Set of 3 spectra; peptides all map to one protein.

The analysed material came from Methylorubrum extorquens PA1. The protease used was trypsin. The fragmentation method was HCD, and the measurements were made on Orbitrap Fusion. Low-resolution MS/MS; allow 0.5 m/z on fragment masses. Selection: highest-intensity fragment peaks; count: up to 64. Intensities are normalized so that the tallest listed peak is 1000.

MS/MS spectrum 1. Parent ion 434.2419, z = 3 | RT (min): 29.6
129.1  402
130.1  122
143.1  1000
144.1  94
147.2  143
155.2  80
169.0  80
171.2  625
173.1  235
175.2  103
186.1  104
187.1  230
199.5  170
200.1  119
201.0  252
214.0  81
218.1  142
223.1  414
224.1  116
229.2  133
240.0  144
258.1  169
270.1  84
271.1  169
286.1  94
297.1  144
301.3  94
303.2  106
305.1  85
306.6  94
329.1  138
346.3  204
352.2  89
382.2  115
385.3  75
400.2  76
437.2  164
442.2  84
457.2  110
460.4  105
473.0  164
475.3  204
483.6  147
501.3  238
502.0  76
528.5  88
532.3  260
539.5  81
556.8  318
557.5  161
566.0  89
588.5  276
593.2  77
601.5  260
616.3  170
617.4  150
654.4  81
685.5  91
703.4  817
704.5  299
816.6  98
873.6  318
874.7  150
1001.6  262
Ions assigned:
- y1 +K, 147.2
- y2 +A, 218.1
- y3 +K, 346.3
- y4 +E, 475.3
- y5 +L, 588.5
- y6 +D, 703.4
- y6^2+, 352.2
- y7 +I, 816.6
- y8 +G, 873.6
- y8^2+, 437.2
- y9^2+ +A, 473.0
- y10 +G, 1001.6
- y10^2+, 501.3
- y11^2+ +E, 566.0
- y12^2+ +A, 601.5
- b2 +VA, 171.2
- y1-18, 129.1
- y2-18, 200.1
- y11-18^2+, 556.8
- y12-17^2+, 593.2
- a2, 143.1
- y6 M+1, 704.5
- y8 M+1, 874.7
Proposed sequence: VAEGAGIDLEKAK - very high, 99%

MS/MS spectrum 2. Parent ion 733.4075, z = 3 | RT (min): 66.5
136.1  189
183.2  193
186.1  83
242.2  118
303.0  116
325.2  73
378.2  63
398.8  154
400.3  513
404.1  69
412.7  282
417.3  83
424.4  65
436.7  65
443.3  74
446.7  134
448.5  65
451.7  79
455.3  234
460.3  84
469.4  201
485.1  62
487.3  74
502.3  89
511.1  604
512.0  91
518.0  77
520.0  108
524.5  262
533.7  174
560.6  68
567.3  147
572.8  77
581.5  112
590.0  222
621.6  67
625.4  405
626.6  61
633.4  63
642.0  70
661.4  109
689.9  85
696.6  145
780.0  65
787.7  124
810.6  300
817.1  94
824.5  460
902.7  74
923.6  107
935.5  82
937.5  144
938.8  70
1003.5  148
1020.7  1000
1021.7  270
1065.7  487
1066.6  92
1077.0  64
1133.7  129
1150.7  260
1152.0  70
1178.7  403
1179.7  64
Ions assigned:
- y4, 400.3
- y6 +PQ, 625.4
- y7 +A, 696.6
- y8 +N, 810.6
- y9 +I, 923.6
- y10 +P, 1020.7
- y10^2+, 511.1
- y11 +L, 1133.7
- y11^2+, 567.3
- b6, 661.4
- b7 +Y, 824.5
- b8 +L, 937.5
- b8^2+, 469.4
- b9 +Q, 1065.7
- b10 +L, 1178.7
- b10^2+, 590.0
- b14^2+, 787.7
- a6, 633.4
- Imm-Y, 136.1
- y6 M+1, 626.6
- y10 M+1, 1021.7
- b9 M+1, 1066.6
- b10 M+1, 1179.7
Proposed sequence: YRVGANYLQLPINAPQPGVK - very high, 99%

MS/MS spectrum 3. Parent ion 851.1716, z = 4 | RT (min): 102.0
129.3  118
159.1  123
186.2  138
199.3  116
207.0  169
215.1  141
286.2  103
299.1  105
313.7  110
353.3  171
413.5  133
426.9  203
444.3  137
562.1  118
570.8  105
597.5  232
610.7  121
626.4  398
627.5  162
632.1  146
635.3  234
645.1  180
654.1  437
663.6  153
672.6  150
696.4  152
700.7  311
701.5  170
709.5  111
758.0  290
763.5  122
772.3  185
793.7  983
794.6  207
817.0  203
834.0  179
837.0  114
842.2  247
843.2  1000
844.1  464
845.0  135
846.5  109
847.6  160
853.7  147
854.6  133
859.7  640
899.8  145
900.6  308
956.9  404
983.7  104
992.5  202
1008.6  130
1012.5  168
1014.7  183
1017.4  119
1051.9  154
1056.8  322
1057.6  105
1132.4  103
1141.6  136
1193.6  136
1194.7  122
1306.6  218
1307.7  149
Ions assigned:
- y5, 626.4
- y5^2+, 313.7
- y7^2+ +PE, 426.9
- y8 +C[Carbamidomethyl], 1012.5
- y9^2+ +Q, 570.8
- y11^2+ +MK, 700.7
- y12^2+ +D, 758.0
- y14^2+ +VA, 843.2
- y15^2+ +L, 899.8
- y16^2+ +N, 956.9
- y17^2+ +A, 992.5
- y26^3+, 1056.8
- b9, 1193.6
- b9^2+, 597.5
- b10 +L, 1306.6
- b10^2+, 654.1
- b14^2+, 859.7
- a2, 207.0
- Imm-W, 159.1
- y5 M+1, 627.5
- b9 M+1, 1194.7
- b10 M+1, 1307.7
Proposed sequence: SFQDWEREDLIANLVADMKQC[Carbamidomethyl]PEPIQLR - very high, 99%

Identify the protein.
Catalase (katA, A0A1S1NVM4).

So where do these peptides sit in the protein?
YRVGANYLQLPINAPQPGVK (350-369), SFQDWEREDLIANLVADMKQCPEPIQLR (442-469), VAEGAGIDLEKAK (485-497).

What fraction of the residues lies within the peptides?
The covered part amounts to 61 of 530 residues (12%).